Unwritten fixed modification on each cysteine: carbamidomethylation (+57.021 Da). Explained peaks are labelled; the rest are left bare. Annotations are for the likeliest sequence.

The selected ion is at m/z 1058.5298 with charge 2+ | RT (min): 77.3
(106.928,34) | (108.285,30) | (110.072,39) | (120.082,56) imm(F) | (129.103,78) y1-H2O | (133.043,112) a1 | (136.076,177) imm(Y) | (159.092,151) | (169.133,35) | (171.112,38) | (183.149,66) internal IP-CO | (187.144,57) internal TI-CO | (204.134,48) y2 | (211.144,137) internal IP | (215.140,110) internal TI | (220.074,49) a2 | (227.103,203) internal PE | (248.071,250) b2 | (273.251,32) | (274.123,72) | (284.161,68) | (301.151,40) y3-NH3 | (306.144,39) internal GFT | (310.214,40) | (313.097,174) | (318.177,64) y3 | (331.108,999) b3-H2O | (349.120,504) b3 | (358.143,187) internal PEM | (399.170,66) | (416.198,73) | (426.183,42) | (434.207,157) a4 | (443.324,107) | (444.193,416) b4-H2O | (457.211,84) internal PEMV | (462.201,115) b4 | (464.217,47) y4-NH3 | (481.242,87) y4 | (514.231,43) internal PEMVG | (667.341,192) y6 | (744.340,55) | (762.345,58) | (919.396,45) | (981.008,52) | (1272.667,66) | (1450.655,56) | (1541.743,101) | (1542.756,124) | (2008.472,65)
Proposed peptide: CSTIIPEMVGFTISVYNGK (90%)
Modified residues: only the fixed ones | Molecular formula: C94H150N22O29S2 | Theoretical neutral mass: 2115.0380 Da | Residues the ladder does not order: C1-S2, I5-I13, S14-V15, G18-K19

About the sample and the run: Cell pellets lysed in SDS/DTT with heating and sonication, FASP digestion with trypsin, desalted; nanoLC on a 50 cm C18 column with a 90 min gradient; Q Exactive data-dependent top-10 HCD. Sample conditions: material: cell pellet. enzyme=trypsin. Note that the instrument was Q Exactive.